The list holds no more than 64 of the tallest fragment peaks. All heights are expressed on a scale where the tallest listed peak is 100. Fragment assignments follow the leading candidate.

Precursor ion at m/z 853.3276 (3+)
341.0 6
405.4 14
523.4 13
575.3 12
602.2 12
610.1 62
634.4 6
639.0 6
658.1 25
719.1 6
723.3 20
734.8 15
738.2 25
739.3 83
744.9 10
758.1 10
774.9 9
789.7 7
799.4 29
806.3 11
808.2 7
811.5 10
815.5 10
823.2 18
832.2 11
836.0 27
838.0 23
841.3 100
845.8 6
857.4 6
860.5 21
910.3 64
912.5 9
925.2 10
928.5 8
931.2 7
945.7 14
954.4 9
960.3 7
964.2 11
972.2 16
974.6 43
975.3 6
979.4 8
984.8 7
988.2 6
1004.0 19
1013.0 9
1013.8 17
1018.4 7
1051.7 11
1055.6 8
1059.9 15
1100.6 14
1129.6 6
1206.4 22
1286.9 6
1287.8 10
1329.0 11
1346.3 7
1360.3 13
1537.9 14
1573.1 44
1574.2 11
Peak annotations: 523.4 is y4 | 610.1 is y5 +S | 739.3 is y6 +E | 838.0 is y13^2 | 341.0 is b3 +VQL | 602.2 is b5 +NF | 910.3 is b14^2 | 974.6 is b15^2 +E | 1018.4 is b16^2 +S | 1206.4 is b19^2 +TQM[+15.9949] | 738.2 is b12-H3PO4^2 | 1059.9 is b17-H2O^2 | 1100.6 is y9 or y17-H2O^2
Peptide: VQLNFS[+79.9663]DS[+79.9663]DYEDFVESTQM[+15.9949]K
Assignment confidence: weak, 55%
Alternatives: VQLNFS[+79.9663]DSDY[+79.9663]EDFVESTQM[+15.9949]K - very weak, 35%; VQLNFSDS[+79.9663]DY[+79.9663]EDFVESTQM[+15.9949]K - very weak, 10%
Localization is not certain.

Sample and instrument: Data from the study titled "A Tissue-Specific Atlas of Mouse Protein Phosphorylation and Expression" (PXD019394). The sample was obtained from Mus musculus. Digested with trypsin. Recorded with CID fragmentation (instrument: LTQ Orbitrap). Low-resolution MS/MS; allow 0.5 m/z on fragment masses.